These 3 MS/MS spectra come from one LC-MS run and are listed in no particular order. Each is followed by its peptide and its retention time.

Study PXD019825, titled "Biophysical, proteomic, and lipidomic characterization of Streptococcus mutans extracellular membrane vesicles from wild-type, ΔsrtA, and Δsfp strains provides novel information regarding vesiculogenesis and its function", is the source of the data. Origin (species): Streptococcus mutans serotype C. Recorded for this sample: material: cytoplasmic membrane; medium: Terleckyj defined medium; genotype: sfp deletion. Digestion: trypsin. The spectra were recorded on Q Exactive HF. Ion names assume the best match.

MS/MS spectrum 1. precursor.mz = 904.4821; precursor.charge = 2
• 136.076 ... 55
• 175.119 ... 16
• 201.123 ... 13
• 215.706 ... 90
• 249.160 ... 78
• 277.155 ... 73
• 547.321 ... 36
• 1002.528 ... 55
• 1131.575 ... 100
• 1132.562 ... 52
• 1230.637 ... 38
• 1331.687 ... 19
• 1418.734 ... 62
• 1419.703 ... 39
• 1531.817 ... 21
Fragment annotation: 175.12: y1+ +R | 547.32: y5+ | 1002.53: y9+ | 1131.58: y10+ +E | 1230.64: y11+ +V | 1331.69: y12+ +T | 1418.73: y13+ +S | 1531.82: y14+ +L | 277.16: b2+ +YL | 249.16: a2+ | 201.12: internal-LS | 136.08: imm Y
Matches: {"YLLSTVENNNISTIAR": "99%"}
RT: 75.7 min

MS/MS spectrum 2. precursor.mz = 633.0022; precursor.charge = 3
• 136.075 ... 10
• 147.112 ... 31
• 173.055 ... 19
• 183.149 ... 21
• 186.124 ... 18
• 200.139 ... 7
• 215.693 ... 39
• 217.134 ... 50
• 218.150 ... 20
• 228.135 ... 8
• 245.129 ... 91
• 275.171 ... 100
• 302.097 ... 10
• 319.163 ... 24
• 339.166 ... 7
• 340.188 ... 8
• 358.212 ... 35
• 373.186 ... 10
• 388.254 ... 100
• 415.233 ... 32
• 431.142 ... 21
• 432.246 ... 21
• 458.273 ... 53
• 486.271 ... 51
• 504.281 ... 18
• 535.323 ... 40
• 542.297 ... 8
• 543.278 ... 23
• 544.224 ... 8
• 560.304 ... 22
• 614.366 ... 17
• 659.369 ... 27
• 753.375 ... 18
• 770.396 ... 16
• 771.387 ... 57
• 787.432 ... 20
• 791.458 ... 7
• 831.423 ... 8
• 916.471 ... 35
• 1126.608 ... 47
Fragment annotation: 147.11: y1+ +K | 319.16: y3+ +GD | 432.25: y4+ +I | 560.30: y5+ +Q | 659.37: y6+ +V | 787.43: y7+ +Q | 916.47: y8+ +E | 1126.61: y10+ +PI | 173.06: b2+ +DG | 302.10: b3+ +E | 431.14: b4+ +E | 544.22: b5+ +I | 771.39: b7+ +KV | 542.30: y5-H2O+ | 543.28: y5-NH3+ | 770.40: y7-NH3+ | 753.38: b7-H2O+ | 340.19: internal-PIE
Matches: {"DGEEIKVPIEQVQIGDK": "99%"}
RT: 70.6 min

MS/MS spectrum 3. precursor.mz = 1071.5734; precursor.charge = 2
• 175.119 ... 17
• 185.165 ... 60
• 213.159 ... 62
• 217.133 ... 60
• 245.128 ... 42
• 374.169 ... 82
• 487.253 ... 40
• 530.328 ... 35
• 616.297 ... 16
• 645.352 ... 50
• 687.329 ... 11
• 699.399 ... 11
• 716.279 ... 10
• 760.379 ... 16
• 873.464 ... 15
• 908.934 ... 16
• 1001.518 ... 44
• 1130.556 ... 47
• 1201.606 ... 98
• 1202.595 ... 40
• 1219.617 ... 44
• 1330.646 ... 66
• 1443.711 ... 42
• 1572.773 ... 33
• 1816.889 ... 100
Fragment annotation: 175.12: y1+ +R | 530.33: y4+ +LLE | 645.35: y5+ +D | 760.38: y6+ +D | 873.46: y7+ +I | 1001.52: y8+ +Q | 1130.56: y9+ +E | 1201.61: y10+ +A | 1330.65: y11+ +E | 1443.71: y12+ +L | 1572.77: y13+ +E | 1816.89: y15+ +PF | 908.93: y15++ | 213.16: b2+ +LV | 699.40: b6+ | 185.17: a2+ | 217.13: internal-PF-CO | 245.13: internal-PF | 374.17: internal-PFE | 487.25: internal-IPFE | 616.30: internal-PFELE | 687.33: internal-PFELEA
Matches: {"LVIPFELEAEQIDDLLER": "99%"}
RT: 145.0 min